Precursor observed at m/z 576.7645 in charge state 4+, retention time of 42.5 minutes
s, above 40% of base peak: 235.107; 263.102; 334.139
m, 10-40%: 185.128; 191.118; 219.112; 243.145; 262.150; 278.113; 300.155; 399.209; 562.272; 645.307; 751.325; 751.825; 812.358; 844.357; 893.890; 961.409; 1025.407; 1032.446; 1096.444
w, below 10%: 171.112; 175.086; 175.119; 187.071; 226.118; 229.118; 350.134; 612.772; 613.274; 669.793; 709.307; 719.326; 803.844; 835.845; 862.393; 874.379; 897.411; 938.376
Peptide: ALDFAVGEYNKASNDM[Oxidation]YHSR - 99%
Mods: oxidation on M16 | Monoisotopic mass: 2303.0277 Da | Matched intensity: 60% | Cleavages seen: 15 of 19
Peaks accounted for: y(1) = 175.119 | y(2) = 262.150 | y(3) = 399.209 | y(4) = 562.272 | y(5) = 709.307 | y(7) = 938.376 | y(8) = 1025.407 | y(9) = 1096.444 | y(10)++ = 612.772 | y(11)++ = 669.793 | y(12)++ = 751.325 | y(14)++ = 844.357 | y(15)++ = 893.890 | b(2) = 185.128 | b(3) = 300.155 | y(5)-CH4SO = 645.307 | y(7)-CH4SO = 874.379 | y(8)-CH4SO = 961.409 | y(9)-CH4SO = 1032.446 | y(12)-CH4SO++ = 719.326 | y(14)-CH4SO++ = 812.358 | y(14)-NH3++ = 835.845 | DFA internal = 334.139 | GEY internal = 350.134 | y(10)++ M+1 = 613.274 | y(12)++ M+1 = 751.825

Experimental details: In terms of species, the sample is from Homo sapiens. Sample details: strain: MDA-MB-231; material: conditioned medium (secretome); method: SILAC, Q Exactive. The proteins underwent trypsin digestion. The fragmentation method was HCD.